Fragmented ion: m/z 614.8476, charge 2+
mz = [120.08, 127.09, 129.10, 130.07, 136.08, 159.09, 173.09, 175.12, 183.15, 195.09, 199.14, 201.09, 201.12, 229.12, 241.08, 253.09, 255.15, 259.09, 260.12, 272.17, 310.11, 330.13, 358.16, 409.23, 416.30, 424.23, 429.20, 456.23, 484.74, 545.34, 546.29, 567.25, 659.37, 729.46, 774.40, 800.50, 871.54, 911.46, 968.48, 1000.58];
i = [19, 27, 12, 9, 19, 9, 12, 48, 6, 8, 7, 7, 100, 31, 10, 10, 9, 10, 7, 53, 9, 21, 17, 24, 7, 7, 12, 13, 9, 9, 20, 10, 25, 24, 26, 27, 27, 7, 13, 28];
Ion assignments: 175.12 y1+; 416.30 y3+; 545.34 y4+; 729.46 y6+; 800.50 y7+; 871.54 y8+; 1000.58 y9+; 229.12 b2+; 358.16 b3+; 429.20 b4+; 201.12 a2+; 173.09 internal EA-CO; 201.09 internal EA
Sequence: DIEAAIAEIKR (0.99)
Error: -1.3 ppm; Intensity explained: 47%; Bonds covered: 7 of 10; Precursor neutral mass: 1227.681 Da

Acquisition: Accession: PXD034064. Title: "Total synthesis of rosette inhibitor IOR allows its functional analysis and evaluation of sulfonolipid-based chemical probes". Digest: trypsin.